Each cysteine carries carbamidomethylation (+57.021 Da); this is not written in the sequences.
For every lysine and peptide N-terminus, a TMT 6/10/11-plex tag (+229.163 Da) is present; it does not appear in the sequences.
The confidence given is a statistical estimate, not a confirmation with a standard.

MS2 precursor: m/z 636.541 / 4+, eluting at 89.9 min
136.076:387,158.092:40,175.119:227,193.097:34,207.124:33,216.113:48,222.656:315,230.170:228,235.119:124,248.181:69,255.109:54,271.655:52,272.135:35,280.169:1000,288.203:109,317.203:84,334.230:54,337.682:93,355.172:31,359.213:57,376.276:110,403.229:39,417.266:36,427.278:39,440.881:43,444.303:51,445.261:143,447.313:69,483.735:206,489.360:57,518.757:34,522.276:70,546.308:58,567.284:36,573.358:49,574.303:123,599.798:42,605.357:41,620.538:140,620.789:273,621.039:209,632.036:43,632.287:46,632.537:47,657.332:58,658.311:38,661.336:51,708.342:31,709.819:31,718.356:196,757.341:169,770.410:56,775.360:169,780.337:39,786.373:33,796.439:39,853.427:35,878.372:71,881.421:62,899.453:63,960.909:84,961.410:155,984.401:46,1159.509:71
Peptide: SQESGYYDRM[+15.9949]DYEDDRLR
Estimated confidence: probable
PTMs: oxidation on M10; Explained intensity: 70%; Bond coverage: 14 of 17; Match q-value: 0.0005; Species: Homo sapiens; Precursor neutral mass: 2542.135 Da; Residues the ladder does not order: Y7-D8, M10-D11, Y12-E13
Fragment assignments:
136.076:387 (Imm-Y),158.092:40 (y_1-17),175.119:227 (y_1),193.097:34 (n/a),207.124:33 (n/a),216.113:48 (n/a),222.656:315 (y_3^2),230.170:228 (tag ion),235.119:124 (n/a),248.181:69 (n/a),255.109:54 (n/a),271.655:52 (y_4-17^2),272.135:35 (internal DR),280.169:1000 (y_4^2),288.203:109 (y_2),317.203:84 (b_1),334.230:54 (n/a),337.682:93 (y_5^2),355.172:31 (n/a),359.213:57 (n/a),376.276:110 (n/a),403.229:39 (n/a),417.266:36 (a_2),427.278:39 (y_3-17),440.881:43 (n/a),444.303:51 (y_3),445.261:143 (b_2),447.313:69 (n/a),483.735:206 (y_7^2),489.360:57 (n/a),518.757:34 (n/a),522.276:70 (n/a),546.308:58 (a_3),567.284:36 (n/a),573.358:49 (n/a),574.303:123 (b_3),599.798:42 (n/a),605.357:41 (n/a),620.538:140 (precursor-64^4),620.789:273 (precursor-64^4 M+1),621.039:209 (precursor-64^4 M+2),632.036:43 (precursor-18^4),632.287:46 (precursor-17^4),632.537:47 (precursor-17^4 M+1),657.332:58 (y_5-17),658.311:38 (b_9^2),661.336:51 (b_4),708.342:31 (n/a),709.819:31 (n/a),718.356:196 (b_5),757.341:169 (n/a),770.410:56 (n/a),775.360:169 (n/a),780.337:39 (b_11-18^2),786.373:33 (y_6-17),796.439:39 (n/a),853.427:35 (a_6),878.372:71 (n/a),881.421:62 (b_6),899.453:63 (n/a),960.909:84 (n/a),961.410:155 (n/a),984.401:46 (b_14-17^2),1159.509:71 (b_8)

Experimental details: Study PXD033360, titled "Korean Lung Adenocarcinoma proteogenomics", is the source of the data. This one is from Homo sapiens. Conditions of this sample: material: lung tissue; clinical group: never-smoker lung adenocarcinoma without EGFR or ALK alteration; extract: tryptic peptides, high-pH reversed-phase fraction, global proteome; fraction: 1. Digest: trypsin. The instrument in this experiment was Q Exactive; ions were fragmented by HCD.